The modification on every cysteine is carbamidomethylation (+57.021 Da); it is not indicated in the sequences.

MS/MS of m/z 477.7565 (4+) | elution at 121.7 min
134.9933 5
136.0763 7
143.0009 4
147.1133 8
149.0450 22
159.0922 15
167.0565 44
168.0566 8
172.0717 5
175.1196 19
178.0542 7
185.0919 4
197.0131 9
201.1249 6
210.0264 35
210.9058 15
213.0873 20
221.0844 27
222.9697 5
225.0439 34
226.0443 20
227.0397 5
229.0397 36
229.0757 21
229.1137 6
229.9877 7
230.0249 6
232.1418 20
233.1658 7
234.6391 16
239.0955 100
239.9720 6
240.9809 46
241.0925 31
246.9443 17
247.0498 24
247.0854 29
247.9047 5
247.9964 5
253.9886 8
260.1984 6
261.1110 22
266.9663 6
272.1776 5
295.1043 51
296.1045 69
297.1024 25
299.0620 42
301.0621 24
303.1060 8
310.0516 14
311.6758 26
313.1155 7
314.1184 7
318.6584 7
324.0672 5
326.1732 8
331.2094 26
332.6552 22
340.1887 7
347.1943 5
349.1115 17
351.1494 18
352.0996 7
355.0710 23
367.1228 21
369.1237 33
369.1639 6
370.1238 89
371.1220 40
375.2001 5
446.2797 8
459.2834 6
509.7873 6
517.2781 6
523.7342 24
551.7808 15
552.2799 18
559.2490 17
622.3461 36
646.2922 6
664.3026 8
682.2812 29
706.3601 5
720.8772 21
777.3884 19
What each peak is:
m/z 175.1196: y1
m/z 232.1418: y2
m/z 331.2094: y3
m/z 234.6391: y4++
m/z 622.3461: y6
m/z 311.6758: y6++
m/z 347.1943: y7++
m/z 340.1887: y10+++
m/z 706.3601: y13++
m/z 172.0717: b2
m/z 664.3026: b6
m/z 777.3884: b7
m/z 646.2922: b6-H2O
Rank 1: GNVIIELLPDLAPGHVGR with a calcium ion in place of two protons (+37.947 Da); the site is not settled (confidence 40%)
Observed mass: 1906.997 Da

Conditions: The digest was prepared with trypsin. Data were collected on Q Exactive.